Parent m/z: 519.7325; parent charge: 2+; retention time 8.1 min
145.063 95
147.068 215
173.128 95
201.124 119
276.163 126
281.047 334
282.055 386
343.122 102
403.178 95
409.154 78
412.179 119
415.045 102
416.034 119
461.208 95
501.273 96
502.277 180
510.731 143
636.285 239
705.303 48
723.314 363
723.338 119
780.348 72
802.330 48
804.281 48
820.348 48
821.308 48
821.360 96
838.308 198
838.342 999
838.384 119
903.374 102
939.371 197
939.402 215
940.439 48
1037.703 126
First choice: VTDSGSSEEK (90%)
Modified residues: none
Chemical formula: C40H67N11O21
Mass error: -0.8 ppm
Share of listed intensity explained: 43%
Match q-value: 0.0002
Protein: Osteopontin (Spp1, P10923)
Organism: Mus musculus
Residues whose order the peaks leave open: G5-K10
Peak identities: a2 (173.128) | b2 (201.124) | b4 (403.178) | parent-H2O++ (510.731) | y6 (636.285) | y7-H2O (705.303) | y7 (723.314) | y8-H2O (820.348) | y8-NH3 (821.308) | y8 (838.342) | y9 (939.402)

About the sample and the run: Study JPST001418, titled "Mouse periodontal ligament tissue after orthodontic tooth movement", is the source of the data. Source species: Mus musculus. PFA-fixed, EDTA-decalcified cryosections, laser microdissection; SDS extraction, in-gel trypsin digestion; nanoLC C18 40-min gradient on TripleTOF 5600+, data-dependent acquisition, triplicate injections; Mascot search, spectral counting. Experimental condition: strain: C57BL/6J; material: periodontal ligament, mesial side (compression); treatment: orthodontic tooth movement (Ni-Ti coil spring, 25 gf); time: 14 days. The proteins underwent trypsin digestion. MS instrument: TripleTOF 5600.